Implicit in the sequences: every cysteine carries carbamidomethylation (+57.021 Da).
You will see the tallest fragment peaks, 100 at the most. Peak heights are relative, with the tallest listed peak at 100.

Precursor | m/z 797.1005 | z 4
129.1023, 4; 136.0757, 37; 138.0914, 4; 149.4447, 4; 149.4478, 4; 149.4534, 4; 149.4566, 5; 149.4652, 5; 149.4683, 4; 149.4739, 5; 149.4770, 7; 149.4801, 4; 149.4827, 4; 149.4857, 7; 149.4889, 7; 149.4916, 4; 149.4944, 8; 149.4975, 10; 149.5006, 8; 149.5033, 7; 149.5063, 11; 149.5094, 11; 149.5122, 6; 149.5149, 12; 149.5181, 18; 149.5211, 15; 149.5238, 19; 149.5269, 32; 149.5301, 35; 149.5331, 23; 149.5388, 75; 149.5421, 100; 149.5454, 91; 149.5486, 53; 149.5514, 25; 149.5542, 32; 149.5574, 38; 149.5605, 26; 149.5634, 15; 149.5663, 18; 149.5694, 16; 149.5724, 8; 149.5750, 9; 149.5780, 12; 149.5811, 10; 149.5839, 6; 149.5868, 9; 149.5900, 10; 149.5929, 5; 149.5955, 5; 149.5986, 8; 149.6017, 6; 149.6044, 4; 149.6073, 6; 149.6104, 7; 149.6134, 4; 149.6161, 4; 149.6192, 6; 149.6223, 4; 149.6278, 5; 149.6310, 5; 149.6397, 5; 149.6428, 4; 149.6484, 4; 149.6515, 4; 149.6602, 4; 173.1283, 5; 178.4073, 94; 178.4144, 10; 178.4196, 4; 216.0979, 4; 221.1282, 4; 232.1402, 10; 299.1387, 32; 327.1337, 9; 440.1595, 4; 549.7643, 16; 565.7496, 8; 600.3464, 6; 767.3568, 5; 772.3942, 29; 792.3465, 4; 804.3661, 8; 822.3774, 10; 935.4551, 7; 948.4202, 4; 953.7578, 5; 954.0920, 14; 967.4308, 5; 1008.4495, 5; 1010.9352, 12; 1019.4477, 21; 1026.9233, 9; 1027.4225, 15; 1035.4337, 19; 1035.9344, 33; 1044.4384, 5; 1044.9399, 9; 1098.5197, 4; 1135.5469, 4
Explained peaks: 1026.9233 -> y17(2+), 792.3465 -> p-H2O(4+), 1027.4225 -> y17(2+) M+1
Match: FVSLMDNPIDNAQCEDGNEIMESERDR selected as M+1
Probability correct: 0.25
Other candidates: none found
Precursor neutral mass: 3184.373 Da (M+1 peak)

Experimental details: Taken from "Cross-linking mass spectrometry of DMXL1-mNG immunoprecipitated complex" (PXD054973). The sample derives from Homo sapiens. Conditions of this sample: strain: U2OS; material: cells; genotype: DMXL1-mNeonGreen tagged; extract: anti-mNeonGreen immunoprecipitate, DSSO cross-linked peptides. Enzyme used for proteolysis: trypsin. Acquisition: HCD on Orbitrap Fusion Lumos.